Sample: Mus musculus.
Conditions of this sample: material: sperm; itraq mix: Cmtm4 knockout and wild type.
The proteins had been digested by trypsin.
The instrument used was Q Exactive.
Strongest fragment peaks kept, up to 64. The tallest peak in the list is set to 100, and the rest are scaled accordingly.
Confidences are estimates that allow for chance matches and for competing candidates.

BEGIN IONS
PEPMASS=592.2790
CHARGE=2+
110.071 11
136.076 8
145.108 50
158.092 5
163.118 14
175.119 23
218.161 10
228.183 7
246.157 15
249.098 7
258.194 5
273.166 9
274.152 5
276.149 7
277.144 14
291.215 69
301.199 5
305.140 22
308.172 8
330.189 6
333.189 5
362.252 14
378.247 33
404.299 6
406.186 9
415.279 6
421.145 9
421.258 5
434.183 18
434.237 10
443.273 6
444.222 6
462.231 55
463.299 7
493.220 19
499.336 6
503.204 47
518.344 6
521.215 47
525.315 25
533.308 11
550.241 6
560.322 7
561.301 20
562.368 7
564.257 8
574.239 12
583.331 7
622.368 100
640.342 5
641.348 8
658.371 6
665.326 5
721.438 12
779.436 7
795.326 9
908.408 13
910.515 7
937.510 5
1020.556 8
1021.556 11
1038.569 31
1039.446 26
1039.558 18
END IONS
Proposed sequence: [iTRAQ4plex]-MINMGSAC[Carbamidomethyl]R, probability 0.90
Mods: an iTRAQ 4-plex tag on the N-terminus and carbamidomethylation on C8 | Formula: C43[13C]3H82N15[15N]O14S3 | Bond coverage: 6 of 8 | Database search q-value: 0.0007 | From protein: Kinesin-like protein KIF2C (Kif2c, Q922S8) | Location: 444-452 | Protein's organism: Mus musculus | Precursor neutral mass: 1182.543 Da | Order not fixed by the main ion series: N3-M4, A7-C8
Assigned peaks: 175.119 is y1 | 406.186 is y3 | 493.220 is y4 | 550.241 is y5 | 795.326 is y7 | 908.408 is y8 | 276.149 is b1 | 158.092 is y1-NH3 | 145.108 is intact tag